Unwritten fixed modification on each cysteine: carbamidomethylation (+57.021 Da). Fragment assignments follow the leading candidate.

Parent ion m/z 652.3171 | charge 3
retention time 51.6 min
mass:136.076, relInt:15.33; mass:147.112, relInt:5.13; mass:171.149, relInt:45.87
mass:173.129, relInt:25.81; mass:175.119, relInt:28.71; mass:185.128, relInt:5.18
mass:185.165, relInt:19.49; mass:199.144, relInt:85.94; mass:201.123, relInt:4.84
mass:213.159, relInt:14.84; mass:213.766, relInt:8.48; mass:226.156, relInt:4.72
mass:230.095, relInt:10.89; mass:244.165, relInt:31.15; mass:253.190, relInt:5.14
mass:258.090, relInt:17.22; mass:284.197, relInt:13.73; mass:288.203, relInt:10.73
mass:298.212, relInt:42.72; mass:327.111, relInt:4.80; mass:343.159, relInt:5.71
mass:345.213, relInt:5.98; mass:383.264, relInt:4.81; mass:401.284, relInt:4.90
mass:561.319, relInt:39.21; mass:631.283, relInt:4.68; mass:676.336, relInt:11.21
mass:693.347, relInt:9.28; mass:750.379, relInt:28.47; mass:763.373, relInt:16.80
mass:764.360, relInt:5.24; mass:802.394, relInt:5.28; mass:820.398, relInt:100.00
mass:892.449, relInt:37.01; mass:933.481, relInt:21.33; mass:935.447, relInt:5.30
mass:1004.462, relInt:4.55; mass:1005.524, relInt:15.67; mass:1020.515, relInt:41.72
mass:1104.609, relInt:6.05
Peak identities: 175.12: y1; 288.20: y2; 401.28: y3; 561.32: y4; 763.37: y6; 820.40: y7; 1020.52: y9; 802.39: y7-18; 136.08: imm. Y
Matches: {"YKGEPCSLTVGSDCIIR": "99%"}
Chemical formula: C82H135N23O28S2 | Precursor mass error: +0.3 ppm | Explained intensity: 34% | Bonds covered: 7 of 16 | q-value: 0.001 | Stretches of unproven order: Y1-L8, T9-V10, S12-D13
Apparently also in the isolation window: VVVIAAGGGSFTPK/2 at m/z 651.87, with 147.11: y1; 199.14: b2; 244.17: y2; 298.21: b3; 345.21: y3; 750.38: y8; 892.45: y10; 1104.61: y12

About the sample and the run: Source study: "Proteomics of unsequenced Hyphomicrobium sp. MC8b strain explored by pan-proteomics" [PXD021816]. Sample species: Hyphomicrobium sp. MC8b. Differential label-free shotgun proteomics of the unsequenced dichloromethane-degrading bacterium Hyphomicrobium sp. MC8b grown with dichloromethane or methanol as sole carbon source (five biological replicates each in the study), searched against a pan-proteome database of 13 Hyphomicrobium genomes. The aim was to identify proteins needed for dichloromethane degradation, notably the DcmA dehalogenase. Sample conditions: strain: MC8b; material: cells; medium: mineral minimal medium; time: exponential phase; genome: PRJEB40967. Peptides were produced with trypsin as the protease. The mass spectrometer was Q Exactive HF.